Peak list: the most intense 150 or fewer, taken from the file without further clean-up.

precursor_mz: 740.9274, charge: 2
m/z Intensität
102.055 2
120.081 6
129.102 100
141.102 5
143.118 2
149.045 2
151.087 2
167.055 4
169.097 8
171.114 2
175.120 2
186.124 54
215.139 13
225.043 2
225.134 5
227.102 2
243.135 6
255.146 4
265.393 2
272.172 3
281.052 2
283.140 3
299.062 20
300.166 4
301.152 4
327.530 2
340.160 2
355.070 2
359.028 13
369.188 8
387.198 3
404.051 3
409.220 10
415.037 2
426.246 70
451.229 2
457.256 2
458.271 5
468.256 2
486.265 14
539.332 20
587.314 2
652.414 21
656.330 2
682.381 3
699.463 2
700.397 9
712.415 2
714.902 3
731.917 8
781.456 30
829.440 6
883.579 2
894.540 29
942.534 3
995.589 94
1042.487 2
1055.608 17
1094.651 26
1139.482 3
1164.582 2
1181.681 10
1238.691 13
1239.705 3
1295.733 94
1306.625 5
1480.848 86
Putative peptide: GKGGSVTLEIIPGPR
Match confidence: confident
Modifications: none; Elemental formula: C65H113N19O20; Mass error: -0.5 ppm; Intensity explained: 76%; Cleavages seen: 12 of 14; Protein match: Small ribosomal subunit protein uS5 (rps5p, A0A060HQ02); Residues: 141-155; Observed mass: 1479.840 Da; Order not shown by the fragments: P12-G13
Ion assignments: 102.06 [imm. E], 169.10 [b(2)-NH3], 175.12 [y(1)], 186.12 [b(2)], 215.14 [internal TL], 225.13 [b(3)-H2O], 243.14 [internal LE], 255.15 [y(2)-NH3], 272.17 [y(2)], 283.14 [b(4)-NH3], 300.17 [b(4)], 301.15 [internal GGSV], 369.19 [b(5)-H2O], 387.20 [b(5)], 409.22 [y(4)-NH3], 426.25 [y(4)], 458.27 [a(6)], 468.26 [b(6)-H2O], 486.27 [b(6)], 539.33 [y(5)], 587.31 [b(7)], 652.41 [y(6)], 682.38 [b(8)-H2O], 700.40 [b(8)], 712.42 [y(14)++], 731.92 [parent-H2O++], 781.46 [y(7)], 829.44 [b(9)], 894.54 [y(8)], 995.59 [y(9)], 1055.61 [b(11)], 1094.65 [y(10)], 1181.68 [y(11)], 1295.73 [y(13)], 1480.85 [parent]

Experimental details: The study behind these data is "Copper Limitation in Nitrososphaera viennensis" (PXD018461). The sample under study is from Nitrososphaera viennensis EN76. The sample: strain: EN76; material: cells; treatment: copper limitation (TETA chelator); time: 13 days; extract: TRIzol protein extract. The peptides come from proteins digested with trypsin. The measurements were made on Q Exactive Plus. Fragment peaks have been charge-reduced to 1+ wherever their charge could be determined.